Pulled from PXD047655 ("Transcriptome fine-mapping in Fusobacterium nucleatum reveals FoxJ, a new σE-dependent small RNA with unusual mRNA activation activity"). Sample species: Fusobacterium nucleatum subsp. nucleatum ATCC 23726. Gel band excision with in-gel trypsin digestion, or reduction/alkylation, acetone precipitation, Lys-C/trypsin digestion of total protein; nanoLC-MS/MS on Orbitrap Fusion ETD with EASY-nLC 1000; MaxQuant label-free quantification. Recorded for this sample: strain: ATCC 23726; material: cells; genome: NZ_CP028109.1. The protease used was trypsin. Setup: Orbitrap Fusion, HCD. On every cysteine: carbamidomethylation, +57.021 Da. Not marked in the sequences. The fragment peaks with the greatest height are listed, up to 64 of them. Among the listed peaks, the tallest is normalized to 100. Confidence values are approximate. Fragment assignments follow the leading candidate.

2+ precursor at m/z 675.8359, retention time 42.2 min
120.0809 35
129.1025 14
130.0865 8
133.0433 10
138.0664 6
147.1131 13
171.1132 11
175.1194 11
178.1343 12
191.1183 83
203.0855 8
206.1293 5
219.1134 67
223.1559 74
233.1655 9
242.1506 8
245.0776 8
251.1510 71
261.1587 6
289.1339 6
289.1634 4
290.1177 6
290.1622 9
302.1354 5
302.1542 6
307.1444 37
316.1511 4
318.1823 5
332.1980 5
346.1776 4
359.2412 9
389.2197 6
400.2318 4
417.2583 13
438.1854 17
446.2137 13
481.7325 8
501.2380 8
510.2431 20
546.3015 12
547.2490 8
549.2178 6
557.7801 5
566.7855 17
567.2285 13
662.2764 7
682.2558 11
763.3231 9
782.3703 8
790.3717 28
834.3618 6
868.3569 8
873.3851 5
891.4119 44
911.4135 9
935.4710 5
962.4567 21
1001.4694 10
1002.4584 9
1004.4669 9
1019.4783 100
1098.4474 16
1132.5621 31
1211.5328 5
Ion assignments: 147.11 -> y1 +K | 417.26 -> y3 +NR | 546.30 -> y4 +E | 790.37 -> y6 +DE | 891.41 -> y7 +T | 446.21 -> y7²⁺ | 962.46 -> y8 +A | 481.73 -> y8²⁺ | 1019.48 -> y9 +G | 510.24 -> y9²⁺ | 1132.56 -> y10 +L | 566.79 -> y10²⁺ | 219.11 -> b2 +AF | 332.20 -> b3 +L | 389.22 -> b4 +G | 129.10 -> y1-H2O | 130.09 -> y1-NH3 | 400.23 -> y3-NH3 | 1001.47 -> y9-H2O | 1002.46 -> y9-NH3 | 501.24 -> y9-H2O²⁺ | 557.78 -> y10-H2O²⁺ | 191.12 -> a2 | 171.11 -> int LG | 233.17 -> int FL-CO | 242.15 -> int LGA | 245.08 -> int DE | 261.16 -> int FL | 318.18 -> int FLG | 120.08 -> imm F
Leading candidate: AFLGATDEENRK
P(correct): 99%
Modifications: none
Formula: C57H91N17O21
Theoretical neutral mass: 1349.6575 Da
Precursor error: -0.2 ppm
Bonds covered: 8 of 11
From protein: Uncharacterized protein (HMPREF0397_1323, D5RDN8)
Taxon: Fusobacterium nucleatum
Measured neutral mass: 1349.657 Da
Order taken from the database: A1-F2, D7-E8, N10-R11
Likely also present: HLTESVDEMCK (2+), giving 251.15 -> b2 | 307.14 -> y2 | 438.19 -> y3 | 567.23 -> y4 | 682.26 -> y5 | 782.37 -> b7 | 868.36 -> y7 | 911.41 -> b8 | 1098.45 -> y9 | 1211.53 -> y10